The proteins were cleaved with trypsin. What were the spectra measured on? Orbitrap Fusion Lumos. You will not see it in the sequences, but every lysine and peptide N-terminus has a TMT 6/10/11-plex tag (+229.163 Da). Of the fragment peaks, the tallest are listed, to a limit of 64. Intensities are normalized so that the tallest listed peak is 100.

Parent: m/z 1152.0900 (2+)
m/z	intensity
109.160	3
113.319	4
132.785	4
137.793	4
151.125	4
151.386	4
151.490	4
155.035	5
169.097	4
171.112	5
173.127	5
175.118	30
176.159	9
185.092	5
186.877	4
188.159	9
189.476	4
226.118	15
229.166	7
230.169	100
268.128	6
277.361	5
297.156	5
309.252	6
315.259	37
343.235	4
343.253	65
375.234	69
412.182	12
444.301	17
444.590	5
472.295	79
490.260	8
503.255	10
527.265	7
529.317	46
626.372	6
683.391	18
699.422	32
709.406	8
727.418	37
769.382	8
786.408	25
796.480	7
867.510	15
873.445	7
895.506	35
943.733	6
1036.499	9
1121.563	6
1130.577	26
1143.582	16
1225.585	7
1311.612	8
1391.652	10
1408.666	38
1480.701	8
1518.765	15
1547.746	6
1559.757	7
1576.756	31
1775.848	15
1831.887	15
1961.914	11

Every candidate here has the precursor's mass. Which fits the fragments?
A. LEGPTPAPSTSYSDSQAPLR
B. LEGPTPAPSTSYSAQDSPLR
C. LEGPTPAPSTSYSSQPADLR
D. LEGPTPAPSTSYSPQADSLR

Selected: D, LEGPTPAPSTSYSPQADSLR.

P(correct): 99%
What each peak is: 169.10 [PA internal]; 175.12 [y1]; 185.09 [PS internal]; 226.12 [PQ internal]; 230.17 [tag ion]; 297.16 [PQA internal]; 315.26 [a1]; 343.25 [b1]; 375.23 [y3]; 412.18 [PQAD internal]; 444.30 [a2]; 472.30 [b2]; 490.26 [y4]; 529.32 [b3]; 626.37 [b4]; 699.42 [a5]; 709.41 [b5-H2O]; 727.42 [b5]; 769.38 [y7-NH3]; 786.41 [y7]; 867.51 [a7]; 873.45 [y8]; 895.51 [b7]; 1036.50 [y9]; 1143.58 [prec-NH3++]; 1311.61 [y12]; 1408.67 [y13]; 1576.76 [y15]; 1831.89 [y18]